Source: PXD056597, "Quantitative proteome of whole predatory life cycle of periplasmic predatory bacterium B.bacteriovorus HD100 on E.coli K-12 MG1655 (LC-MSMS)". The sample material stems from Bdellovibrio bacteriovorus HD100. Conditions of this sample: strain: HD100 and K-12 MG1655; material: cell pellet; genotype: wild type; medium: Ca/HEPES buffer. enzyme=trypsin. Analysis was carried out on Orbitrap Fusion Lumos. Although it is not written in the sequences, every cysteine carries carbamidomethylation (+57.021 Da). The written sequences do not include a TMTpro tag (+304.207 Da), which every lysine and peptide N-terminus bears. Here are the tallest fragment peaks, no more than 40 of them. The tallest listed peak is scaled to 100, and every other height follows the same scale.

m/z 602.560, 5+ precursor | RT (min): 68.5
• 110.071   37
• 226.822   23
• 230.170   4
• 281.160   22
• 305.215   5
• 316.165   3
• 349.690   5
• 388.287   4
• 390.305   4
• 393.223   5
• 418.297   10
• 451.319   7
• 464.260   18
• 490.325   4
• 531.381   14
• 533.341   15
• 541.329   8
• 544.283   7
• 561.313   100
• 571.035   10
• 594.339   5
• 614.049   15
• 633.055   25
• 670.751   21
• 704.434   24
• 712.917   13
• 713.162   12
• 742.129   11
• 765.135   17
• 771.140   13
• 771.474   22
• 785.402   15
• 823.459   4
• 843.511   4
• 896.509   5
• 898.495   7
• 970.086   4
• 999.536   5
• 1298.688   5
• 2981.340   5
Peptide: LKEGEKIEGLTLSHPAFAR [99%]
Elemental formula: C118[13C]21H229N29[15N]6O37
Explained intensity: 76%
Source protein: Putative amidohydrolase (Bd0943, Q6MPB5)
Position in protein: 52-70
Organism: Bdellovibrio bacteriovorus
Residues whose order the peaks leave open: K2-E3, G4-K6, F17-R19
Explained peaks: 110.071 Imm-H, 281.160 y(5)++, 305.215 tag ion, 316.165 int PAF, 349.690 y(6)++, 390.305 a(1), 393.223 y(3), 418.297 b(1), 464.260 y(4), 490.325 b(3)++, 533.341 b(6)+++, 544.283 y(5)-NH3, 561.313 y(5), 571.035 b(7)+++, 614.049 b(8)+++, 633.055 b(9)+++, 670.751 b(10)+++, 704.434 b(11)+++, 742.129 b(12)+++, 771.140 b(13)+++, 771.474 b(13)+++ M+1, 785.402 y(7), 898.495 y(8), 999.536 y(9), 1298.688 y(12)